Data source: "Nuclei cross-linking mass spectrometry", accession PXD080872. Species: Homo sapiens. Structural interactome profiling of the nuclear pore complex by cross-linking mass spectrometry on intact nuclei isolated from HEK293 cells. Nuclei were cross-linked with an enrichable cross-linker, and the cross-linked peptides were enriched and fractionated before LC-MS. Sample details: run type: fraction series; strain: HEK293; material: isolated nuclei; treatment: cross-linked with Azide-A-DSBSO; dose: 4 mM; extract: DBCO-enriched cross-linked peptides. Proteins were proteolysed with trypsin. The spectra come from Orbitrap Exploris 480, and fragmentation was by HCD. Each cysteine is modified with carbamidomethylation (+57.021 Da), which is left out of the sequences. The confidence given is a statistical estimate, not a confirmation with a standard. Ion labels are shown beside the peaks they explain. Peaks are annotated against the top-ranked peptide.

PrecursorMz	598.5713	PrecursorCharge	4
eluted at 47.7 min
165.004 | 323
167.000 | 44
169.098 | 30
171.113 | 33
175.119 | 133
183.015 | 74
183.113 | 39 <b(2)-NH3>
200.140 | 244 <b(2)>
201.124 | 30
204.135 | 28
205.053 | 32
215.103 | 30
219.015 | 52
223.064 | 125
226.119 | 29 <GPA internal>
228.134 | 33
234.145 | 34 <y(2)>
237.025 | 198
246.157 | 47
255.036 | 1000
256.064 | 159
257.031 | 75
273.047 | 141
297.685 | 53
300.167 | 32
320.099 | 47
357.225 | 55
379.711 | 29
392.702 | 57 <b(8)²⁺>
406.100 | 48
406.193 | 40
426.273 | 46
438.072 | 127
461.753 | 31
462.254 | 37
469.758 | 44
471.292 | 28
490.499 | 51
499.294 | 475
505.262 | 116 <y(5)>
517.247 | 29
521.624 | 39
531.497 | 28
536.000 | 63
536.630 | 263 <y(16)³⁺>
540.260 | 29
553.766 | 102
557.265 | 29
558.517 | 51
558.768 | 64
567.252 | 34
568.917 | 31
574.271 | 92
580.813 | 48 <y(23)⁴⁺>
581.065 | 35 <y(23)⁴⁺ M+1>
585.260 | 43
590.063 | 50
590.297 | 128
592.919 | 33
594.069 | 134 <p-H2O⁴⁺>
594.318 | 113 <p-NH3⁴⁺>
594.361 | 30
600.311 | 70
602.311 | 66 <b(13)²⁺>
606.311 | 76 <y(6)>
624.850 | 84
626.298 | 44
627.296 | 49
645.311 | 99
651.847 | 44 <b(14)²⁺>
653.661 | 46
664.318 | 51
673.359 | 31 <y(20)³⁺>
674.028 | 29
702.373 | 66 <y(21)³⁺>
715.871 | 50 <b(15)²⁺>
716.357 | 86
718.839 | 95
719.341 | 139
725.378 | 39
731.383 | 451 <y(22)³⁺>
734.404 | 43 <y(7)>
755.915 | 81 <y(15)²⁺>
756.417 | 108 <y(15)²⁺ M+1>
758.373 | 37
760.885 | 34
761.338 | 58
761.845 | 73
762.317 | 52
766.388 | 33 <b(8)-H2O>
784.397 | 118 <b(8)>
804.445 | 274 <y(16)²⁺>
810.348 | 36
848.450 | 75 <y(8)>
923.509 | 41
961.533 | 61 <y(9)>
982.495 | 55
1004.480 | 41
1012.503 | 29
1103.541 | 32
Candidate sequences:
  AKSSTATHPPGPAVQLNKTPSSSK: 99%
Theoretical neutral mass: 2390.2554 Da
Precursor mass error: +0.3 ppm
Matched intensity: 31%
Protein: Ribosomal RNA processing protein 1 homolog B (RRP1B, Q14684)
Residues: 659-682
Protein's organism: Homo sapiens
Neutral mass: 2390.256 Da
Residues the ladder does not order: T5-H8, P10-A13, P20-S22, S23-K24